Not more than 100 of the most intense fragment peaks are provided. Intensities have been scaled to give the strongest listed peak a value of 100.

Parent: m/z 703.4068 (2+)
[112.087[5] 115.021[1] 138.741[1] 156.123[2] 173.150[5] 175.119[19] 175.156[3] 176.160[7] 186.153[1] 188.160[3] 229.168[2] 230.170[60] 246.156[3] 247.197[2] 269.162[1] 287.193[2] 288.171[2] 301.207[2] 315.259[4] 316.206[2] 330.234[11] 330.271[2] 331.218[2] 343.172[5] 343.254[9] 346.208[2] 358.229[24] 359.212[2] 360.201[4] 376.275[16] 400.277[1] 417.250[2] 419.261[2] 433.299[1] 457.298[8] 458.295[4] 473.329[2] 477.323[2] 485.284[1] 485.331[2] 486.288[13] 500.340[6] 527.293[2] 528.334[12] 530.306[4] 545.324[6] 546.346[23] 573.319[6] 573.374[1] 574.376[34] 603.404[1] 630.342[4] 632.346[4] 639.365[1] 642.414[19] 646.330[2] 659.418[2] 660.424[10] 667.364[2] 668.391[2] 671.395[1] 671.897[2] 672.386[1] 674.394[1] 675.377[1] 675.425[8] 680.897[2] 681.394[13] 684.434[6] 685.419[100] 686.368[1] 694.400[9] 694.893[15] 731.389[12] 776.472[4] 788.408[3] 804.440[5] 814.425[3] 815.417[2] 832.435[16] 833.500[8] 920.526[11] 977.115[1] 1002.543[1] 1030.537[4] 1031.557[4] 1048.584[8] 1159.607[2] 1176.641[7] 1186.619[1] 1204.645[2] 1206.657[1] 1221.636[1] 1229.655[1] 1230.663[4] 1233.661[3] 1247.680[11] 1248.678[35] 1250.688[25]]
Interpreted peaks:
m/z 376.275: y1
m/z 477.323: y2
m/z 574.376: y3
m/z 675.425: y4
m/z 776.472: y5
m/z 833.500: y6
m/z 417.250: y6^2
m/z 920.526: y7
m/z 1048.584: y8
m/z 358.229: b1
m/z 486.288: b2
m/z 573.319: b3
m/z 630.342: b4
m/z 731.389: b5
m/z 832.435: b6
m/z 1030.537: b8
m/z 1031.557: y8-NH3
m/z 814.425: b6-H2O
m/z 815.417: b6-NH3
m/z 330.234: a1
m/z 458.295: a2
m/z 545.324: a3
m/z 804.440: a6
m/z 1002.543: a8
m/z 694.400: p-H2O^2
m/z 694.893: p-NH3^2
m/z 230.170: whole tag
Peptide call: [+229.1629]-QQSGTTPTK[+229.1629]
Match probability: 0.99
PTMs: a TMT 6/10/11-plex tag on the N-terminus and a TMT 6/10/11-plex tag on K9
Chemical formula: C54[13C]8H106N14[15N]2O20
Monoisotopic mass: 1404.7978 Da
Error: +0.9 ppm
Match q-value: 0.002
Protein match: Phycobiliprotein ApcE (apcE, P28035)
Position in protein: 506-514
Protein's organism: Synechococcus sp.
Termini: one end was not made by the enzyme

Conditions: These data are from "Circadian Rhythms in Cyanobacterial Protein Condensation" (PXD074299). The specimen is from Synechococcus elongatus PCC 7942 = FACHB-805. Conditions of this sample: strain: PCC 7942; time: dusk; extract: insoluble pellet fraction. The protease here was trypsin. Acquisition details: instrument Orbitrap Fusion Lumos, fragmentation HCD.